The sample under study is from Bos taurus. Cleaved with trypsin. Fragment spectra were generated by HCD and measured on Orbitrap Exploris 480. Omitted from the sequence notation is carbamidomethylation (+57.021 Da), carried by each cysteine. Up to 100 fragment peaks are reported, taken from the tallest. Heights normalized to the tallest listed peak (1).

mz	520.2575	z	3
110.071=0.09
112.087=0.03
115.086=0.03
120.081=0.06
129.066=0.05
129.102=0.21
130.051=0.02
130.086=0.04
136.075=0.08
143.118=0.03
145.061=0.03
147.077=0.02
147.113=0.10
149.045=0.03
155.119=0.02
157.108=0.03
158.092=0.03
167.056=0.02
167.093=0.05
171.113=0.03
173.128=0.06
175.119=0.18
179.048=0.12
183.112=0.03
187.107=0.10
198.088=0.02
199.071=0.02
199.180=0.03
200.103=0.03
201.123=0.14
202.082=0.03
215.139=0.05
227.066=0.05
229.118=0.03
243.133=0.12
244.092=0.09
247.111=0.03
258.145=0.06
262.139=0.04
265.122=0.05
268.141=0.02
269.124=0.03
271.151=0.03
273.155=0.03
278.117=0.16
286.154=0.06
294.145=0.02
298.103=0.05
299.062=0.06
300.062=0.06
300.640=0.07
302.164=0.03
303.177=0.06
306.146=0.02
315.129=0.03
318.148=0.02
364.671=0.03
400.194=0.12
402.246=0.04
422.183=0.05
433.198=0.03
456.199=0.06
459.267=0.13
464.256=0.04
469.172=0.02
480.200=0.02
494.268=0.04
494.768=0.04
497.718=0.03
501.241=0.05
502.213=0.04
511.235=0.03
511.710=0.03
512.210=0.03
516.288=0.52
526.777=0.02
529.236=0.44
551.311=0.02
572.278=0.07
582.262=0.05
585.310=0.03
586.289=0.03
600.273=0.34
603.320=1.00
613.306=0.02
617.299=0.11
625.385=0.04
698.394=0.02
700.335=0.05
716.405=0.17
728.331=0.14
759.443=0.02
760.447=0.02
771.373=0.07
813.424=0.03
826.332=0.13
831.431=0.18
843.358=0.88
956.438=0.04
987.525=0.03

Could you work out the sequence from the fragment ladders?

Given a precursor m/z of 520.2575 and a charge of 3+, the neutral mass equals 1557.751 Da.

We read the y series from the C-terminus, starting from water plus a proton (19.018):
y1 175.119: +156.101 = R
y2 303.177: +128.058 = Q
y3 402.246: +99.069 = V
y4 459.267: +57.021 = G
y5 516.288: +57.021 = G
y6 603.320: +87.032 = S
y7 716.405: +113.085 = L/I
y8 831.431: +115.026 = D
Whole peptide (MH+) minus the last y ion: 727.33 = an unresolved gap

From the N-terminus, the b series, with one proton (1.007) as its origin:
b2 271.151: +270.144 = a gap that may be N + R (this step gives no order)
b3 400.194: +129.043 = E
b4 529.236: +129.042 = E
b5 600.273: +71.037 = A
b6 728.331: +128.058 = Q
b7 843.358: +115.027 = D
b8 956.438: +113.080 = L/I

From these steps alone: (270.144 Da)EEAQDLSGGVQR. Leu and Ile weigh the same, so both are written L.

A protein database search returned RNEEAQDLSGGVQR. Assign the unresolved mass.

- RN: calculated 270.144, observed 270.144
Peptide mass: 1557.750 Da (calculated).

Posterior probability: 99%
Peak annotations:
| m/z | ion |
|---|---|
| 603.320 | y_6+ |
| 843.358 | b_7+ |
| 516.288 | y_5+ |
| 529.236 | b_4+ |
| 600.273 | b_5+ |
| 831.431 | y_8+ |
| 175.119 | y_1+ |
| 716.405 | y_7+ |
| 728.331 | b_6+ |
| 201.123 | int LS |
| 826.332 | b_7-NH3+ |
| 459.267 | y_4+ |
| 400.194 | b_3+ |
| 244.092 | int NE |
| 300.640 | b_5++ |
| 572.278 | a_5+ |
| 258.145 | int LSG |
| 173.128 | int LS-CO |
| 286.154 | y_2-NH3+ |
| 303.177 | y_2+ |
| 422.183 | b_7++ |
| 700.335 | a_6+ |
| 501.241 | a_4+ |
| 582.262 | b_5-H2O+ |
| 265.122 | b_4++ |
| 956.438 | b_8+ |
| 402.246 | y_3+ |
| 512.210 | b_4-NH3+ |
| 271.151 | b_2+ |
| 813.424 | y_8-H2O+ |
| 315.129 | int AQD |
| 145.061 | int SG |
| 202.082 | int SGG |
| 364.671 | b_6++ |
| 157.108 | y_1-H2O+ |
| 183.112 | int LS-H2O |
| 158.092 | y_1-NH3+ |
| 200.103 | int AQ |
| 585.310 | y_6-H2O+ |
| 112.087 | imm R-NH3 |
| 302.164 | y_6++ |
| 229.118 | int DL |
| 586.289 | y_6-NH3+ |
| 698.394 | y_7-H2O+ |